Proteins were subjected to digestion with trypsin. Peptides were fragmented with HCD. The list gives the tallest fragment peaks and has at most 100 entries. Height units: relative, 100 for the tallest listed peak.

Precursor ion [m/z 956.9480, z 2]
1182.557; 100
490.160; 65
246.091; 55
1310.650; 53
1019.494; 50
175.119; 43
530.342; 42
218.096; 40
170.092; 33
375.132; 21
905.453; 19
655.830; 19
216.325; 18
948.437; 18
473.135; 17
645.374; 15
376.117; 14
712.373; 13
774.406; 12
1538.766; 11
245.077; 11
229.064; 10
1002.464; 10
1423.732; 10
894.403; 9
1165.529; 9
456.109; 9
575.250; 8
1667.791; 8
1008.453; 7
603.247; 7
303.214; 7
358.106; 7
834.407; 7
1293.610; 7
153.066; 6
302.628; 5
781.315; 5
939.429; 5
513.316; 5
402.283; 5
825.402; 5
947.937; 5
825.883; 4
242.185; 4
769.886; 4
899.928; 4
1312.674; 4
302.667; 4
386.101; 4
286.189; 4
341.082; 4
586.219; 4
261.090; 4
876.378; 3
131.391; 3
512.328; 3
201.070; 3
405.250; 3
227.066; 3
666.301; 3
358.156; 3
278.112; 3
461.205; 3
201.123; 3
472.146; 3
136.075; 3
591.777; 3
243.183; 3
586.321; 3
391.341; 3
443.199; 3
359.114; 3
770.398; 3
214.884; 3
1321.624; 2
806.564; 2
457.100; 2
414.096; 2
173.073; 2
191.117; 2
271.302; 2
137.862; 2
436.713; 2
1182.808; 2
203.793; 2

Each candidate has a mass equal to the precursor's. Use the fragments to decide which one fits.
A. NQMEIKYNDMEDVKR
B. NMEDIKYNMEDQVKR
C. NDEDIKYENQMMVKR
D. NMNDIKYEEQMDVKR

B, which is NMEDIKYNMEDQVKR.

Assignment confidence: 0.99
Peaks accounted for: 136.075 [immonium Y]; 175.119 [y(1)]; 218.096 [a(2)]; 227.066 [internal ED-H2O]; 229.064 [b(2)-NH3]; 242.185 [internal IK]; 245.077 [internal ED]; 246.091 [b(2)]; 261.090 [internal ME]; 278.112 [internal YN]; 286.189 [y(2)-NH3]; 303.214 [y(2)]; 358.106 [b(3)-NH3]; 375.132 [b(3)]; 376.117 [internal MED]; 402.283 [y(3)]; 405.250 [internal IKY]; 472.146 [b(4)-H2O]; 473.135 [b(4)-NH3]; 490.160 [b(4)]; 512.328 [y(4)-H2O]; 513.316 [y(4)-NH3]; 530.342 [y(4)]; 575.250 [a(5)]; 586.219 [b(5)-NH3]; 591.777 [y(9)++]; 603.247 [b(5)]; 645.374 [y(5)]; 655.830 [y(10)++]; 712.373 [y(11)++]; 769.886 [y(12)++]; 774.406 [y(6)]; 825.402 [y(13)-H2O++]; 834.407 [y(13)++]; 894.403 [b(7)]; 899.928 [y(14)++]; 905.453 [y(7)]; 947.937 [parent-H2O++]; 948.437 [parent-NH3++]; 1002.464 [y(8)-NH3]; 1008.453 [b(8)]; 1019.494 [y(8)]; 1165.529 [y(9)-NH3]; 1182.557 [y(9)]; 1310.650 [y(10)]; 1423.732 [y(11)]; 1538.766 [y(12)]